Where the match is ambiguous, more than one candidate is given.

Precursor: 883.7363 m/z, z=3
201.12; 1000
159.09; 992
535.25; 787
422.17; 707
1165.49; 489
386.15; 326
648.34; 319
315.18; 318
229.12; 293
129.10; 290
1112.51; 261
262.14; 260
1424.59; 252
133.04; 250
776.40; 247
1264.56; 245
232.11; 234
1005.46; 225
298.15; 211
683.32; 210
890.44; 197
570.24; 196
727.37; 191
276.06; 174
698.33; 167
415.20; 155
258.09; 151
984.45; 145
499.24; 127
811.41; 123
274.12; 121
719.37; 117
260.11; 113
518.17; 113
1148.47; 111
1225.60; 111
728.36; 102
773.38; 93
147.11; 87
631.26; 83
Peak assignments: 129.10 = y1-H2O; 133.04 = imm(C(cam)); 147.11 = y1; 159.09 = imm(W); 201.12 = a2; 229.12 = b2; 232.11 = internal C[+57.0215]V-CO; 258.09 = internal PC[+57.0215]; 260.11 = internal C[+57.0215]V; 262.14 = y2; 274.12 = internal IC[+57.0215]; 276.06 = internal C[+57.0215]D; 315.18 = internal WK; 386.15 = internal PC[+57.0215]Q; 415.20 = b3; 422.17 = y3; 535.25 = y4; 648.34 = y5; 683.32 = internal PSPC[+57.0215]QI; 719.37 = y6; 727.37 = b6; 776.40 = y7; 890.44 = y8; 984.45 = b8; 1005.46 = y9; 1112.51 = b9; 1148.47 = y10-NH3; 1165.49 = y10; 1225.60 = b10; 1264.56 = y11; 1424.59 = y12
Potential peptides:
1. DIWKPSPC[+57.0215]QIC[+57.0215]VC[+57.0215]DNGAILC[+57.0215]DK 0.99
Elemental formula: C111H177N31O36S4; Calculated monoisotopic mass: 2648.1855 Da; Precursor error: +0.6 ppm; Bonds covered: 17 of 21; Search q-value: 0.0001; Source protein: Collagen alpha-2(V) chain (Col5a2, Q3U962); Protein positions: 51-72; Taxon: Mus musculus; Observed mass: 2648.187 Da; Order taken from the database: D1-I2, K4-S6, P7-C8

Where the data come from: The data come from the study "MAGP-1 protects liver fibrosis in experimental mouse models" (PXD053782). The sample was obtained from Mus musculus. Conditions of this sample: material: liver extracellular matrix scaffold; genotype: wild type (Mfap2+/+ littermate); treatment: carbon tetrachloride (CCl4) injection; time: 8 weeks of CCl4; extract: decellularized insoluble matrix, in-solution digest. Peptides were generated by digestion with trypsin. Fragmentation: HCD; instrument: LTQ Orbitrap Elite.